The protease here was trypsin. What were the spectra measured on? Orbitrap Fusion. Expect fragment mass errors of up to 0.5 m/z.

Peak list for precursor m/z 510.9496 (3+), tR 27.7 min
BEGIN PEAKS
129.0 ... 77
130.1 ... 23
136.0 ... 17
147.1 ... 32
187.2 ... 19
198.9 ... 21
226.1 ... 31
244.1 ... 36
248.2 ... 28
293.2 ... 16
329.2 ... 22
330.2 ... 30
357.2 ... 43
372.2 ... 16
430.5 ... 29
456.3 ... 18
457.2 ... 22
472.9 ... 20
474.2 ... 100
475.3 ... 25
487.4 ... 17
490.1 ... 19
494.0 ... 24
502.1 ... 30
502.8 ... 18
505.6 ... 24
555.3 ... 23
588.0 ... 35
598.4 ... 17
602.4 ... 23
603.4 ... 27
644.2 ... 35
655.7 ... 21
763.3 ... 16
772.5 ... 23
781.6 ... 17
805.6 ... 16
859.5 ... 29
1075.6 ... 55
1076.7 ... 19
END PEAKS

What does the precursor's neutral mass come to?
By the relation M = (m/z − 1.00728) × 3, M is 1529.827 Da.

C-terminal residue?
K = lysine.

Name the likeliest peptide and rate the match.
#1 DKIVSESAVKPETK, secure, 99%

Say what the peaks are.
129.0 y1-H2O+, 147.1 y1+, 226.1 b2-H2O+, 244.1 b2+, 248.2 y2+, 329.2 a3+, 330.2 y9+++, 357.2 b3+, 430.5 y8++, 456.3 b4+, 457.2 y4-NH3+, 472.9 y13+++, 474.2 y4+, 475.3 y4+ isotope, 588.0 y11++, 602.4 y5+, 644.2 y12++, 772.5 y7+, 859.5 y8+, 1075.6 y10+, 1076.7 y10+ isotope

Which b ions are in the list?
b2, b3 and b4.

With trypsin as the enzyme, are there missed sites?
The enzyme failed to cut after K2, giving a count of 1.